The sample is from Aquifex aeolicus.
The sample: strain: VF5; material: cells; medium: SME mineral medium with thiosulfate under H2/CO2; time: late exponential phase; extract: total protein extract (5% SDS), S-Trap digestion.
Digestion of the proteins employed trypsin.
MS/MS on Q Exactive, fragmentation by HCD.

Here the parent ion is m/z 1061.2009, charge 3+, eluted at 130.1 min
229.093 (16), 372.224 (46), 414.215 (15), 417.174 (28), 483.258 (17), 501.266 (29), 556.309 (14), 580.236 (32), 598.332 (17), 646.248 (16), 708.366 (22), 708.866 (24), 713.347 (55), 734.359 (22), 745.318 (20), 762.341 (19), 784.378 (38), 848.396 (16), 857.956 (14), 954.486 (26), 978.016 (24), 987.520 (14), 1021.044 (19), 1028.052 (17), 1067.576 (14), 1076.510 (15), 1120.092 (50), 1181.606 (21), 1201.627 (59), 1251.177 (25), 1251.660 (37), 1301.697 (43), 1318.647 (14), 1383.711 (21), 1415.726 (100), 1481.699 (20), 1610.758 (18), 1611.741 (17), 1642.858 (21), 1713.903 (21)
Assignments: 1415.726 is y13 | 1201.627 is y23(2+) | 713.347 is y6 | 1120.092 is y22(2+) | 372.224 is y3 | 1301.697 is y25(2+) | 784.378 is y7 | 580.236 is b5 | 501.266 is y4 | 417.174 is b4 | 954.486 is y9 | 1251.177 is y24(2+) | 978.016 is y19(2+) | 708.866 is y13(2+) isotope | 708.366 is y13(2+) | 1713.903 is y17 | 1642.858 is y16 | 1181.606 is y11 | 762.341 is b7-H2O | 483.258 is y4-H2O | 229.093 is int. NN | 1067.576 is y10
Top candidate: TSNNYTVYGQVLQAGGIPHNLGIAPDEPQK, probability 0.99
Precursor error: -1.0 ppm; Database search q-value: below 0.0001; Protein's organism: Aquifex aeolicus; Measured neutral mass: 3180.581 Da; Residues the ladder does not order: T1-N4, G9-V11, L12-Q13, G15-I17, P18-H19, G22-I23, P25-D26, P28-K30